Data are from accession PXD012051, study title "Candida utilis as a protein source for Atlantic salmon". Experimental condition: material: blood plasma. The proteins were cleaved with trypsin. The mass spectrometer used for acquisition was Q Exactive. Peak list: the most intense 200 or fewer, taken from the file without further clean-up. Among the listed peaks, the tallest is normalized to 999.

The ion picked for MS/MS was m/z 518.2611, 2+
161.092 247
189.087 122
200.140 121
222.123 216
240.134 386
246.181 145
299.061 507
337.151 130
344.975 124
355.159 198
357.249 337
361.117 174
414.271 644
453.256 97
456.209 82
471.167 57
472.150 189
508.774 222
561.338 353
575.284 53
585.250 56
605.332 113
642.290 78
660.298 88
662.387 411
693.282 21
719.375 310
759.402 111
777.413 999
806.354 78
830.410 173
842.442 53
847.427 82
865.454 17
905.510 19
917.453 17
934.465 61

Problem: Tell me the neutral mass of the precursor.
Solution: It comes to 1034.508 Da, via (m/z − 1.00728) × 2.

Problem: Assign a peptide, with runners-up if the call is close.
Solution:
1) TSQNMDLVK 0.99

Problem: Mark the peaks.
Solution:
y6	719.375
a2	161.092
y7-NH3	830.410
y2	246.181
b2	189.087
y5	605.332
y7	847.427
y8	934.465
Probably mixed in: EKDTFGPLK (2+), giving y3 357.249, y4 414.271, y5 561.338, y6 662.387, y7 777.413, y8 905.510